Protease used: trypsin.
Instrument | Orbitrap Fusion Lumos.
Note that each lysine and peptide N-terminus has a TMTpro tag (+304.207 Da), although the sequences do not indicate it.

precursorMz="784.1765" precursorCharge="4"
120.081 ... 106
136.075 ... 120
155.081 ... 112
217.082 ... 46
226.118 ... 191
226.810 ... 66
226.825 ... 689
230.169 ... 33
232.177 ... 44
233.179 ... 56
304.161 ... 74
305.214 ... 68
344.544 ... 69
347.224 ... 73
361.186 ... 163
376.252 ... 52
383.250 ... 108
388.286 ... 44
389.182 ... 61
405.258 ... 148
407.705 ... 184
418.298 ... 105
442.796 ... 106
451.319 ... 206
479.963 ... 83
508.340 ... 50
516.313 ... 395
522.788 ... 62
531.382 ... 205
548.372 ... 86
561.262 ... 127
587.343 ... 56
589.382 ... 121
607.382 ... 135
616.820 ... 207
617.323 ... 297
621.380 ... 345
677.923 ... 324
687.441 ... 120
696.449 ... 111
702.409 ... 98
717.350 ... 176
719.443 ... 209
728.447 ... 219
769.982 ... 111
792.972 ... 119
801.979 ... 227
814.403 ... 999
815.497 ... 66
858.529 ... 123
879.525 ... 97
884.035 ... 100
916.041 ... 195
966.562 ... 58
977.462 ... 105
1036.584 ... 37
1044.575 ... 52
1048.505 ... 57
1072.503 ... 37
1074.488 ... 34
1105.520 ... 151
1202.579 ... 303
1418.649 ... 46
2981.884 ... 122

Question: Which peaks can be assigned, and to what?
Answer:
  304.161 y2
  561.262 y5
  717.350 y7
  814.403 y8
  407.705 y8^2+
  977.462 y9
  1048.505 y10
  1105.520 y11
  1202.579 y12
  1418.649 y14
  442.796 b2^2+
  516.313 b3^2+
  621.380 b5^2+
  677.923 b6^2+
  728.447 b7^2+
  801.979 b8^2+
  858.529 b9^2+
  916.041 b10^2+
  966.562 b11^2+
  719.443 b7-H2O^2+
  792.972 b8-H2O^2+
  155.081 internal PG
  217.082 internal DT
  226.118 internal PGA
  389.182 internal PGAY
  120.081 imm. F
  136.075 imm. Y
  305.214 cleaved tag

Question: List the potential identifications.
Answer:
- FKM(ox)PIITFIDTPGAYPGVGAEER - 99%